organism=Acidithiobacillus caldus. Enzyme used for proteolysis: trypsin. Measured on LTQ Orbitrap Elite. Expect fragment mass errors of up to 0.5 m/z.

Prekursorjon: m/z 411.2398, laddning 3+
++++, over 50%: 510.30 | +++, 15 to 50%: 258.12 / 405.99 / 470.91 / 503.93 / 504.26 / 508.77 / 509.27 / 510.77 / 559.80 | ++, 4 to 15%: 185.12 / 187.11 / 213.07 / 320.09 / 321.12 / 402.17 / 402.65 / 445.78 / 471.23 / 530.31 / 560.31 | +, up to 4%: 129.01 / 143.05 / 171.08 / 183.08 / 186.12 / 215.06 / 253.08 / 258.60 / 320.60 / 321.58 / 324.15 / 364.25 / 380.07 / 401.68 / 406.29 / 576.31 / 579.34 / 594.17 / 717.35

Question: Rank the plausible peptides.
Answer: IVEYPDVRLK
Certainty: 99%

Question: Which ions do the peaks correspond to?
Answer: 258.12 y4(2+) | 364.25 y6(2+) +PD | 445.78 y7(2+) +Y | 510.30 y8(2+) +E | 559.80 y9(2+) +V | 213.07 b2 +IV | 717.35 b6 | 185.12 a2

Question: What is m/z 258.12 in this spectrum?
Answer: Identity of m/z 258.12: y4(2+) - the last 4 residues (VRLK), charge 2+.

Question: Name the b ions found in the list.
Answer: b2 and b6.

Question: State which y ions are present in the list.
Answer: y4, y6, y7, y8 and y9.

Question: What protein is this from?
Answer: Peptide deformylase (def, A0A1E7YJ81), residues 6 to 15.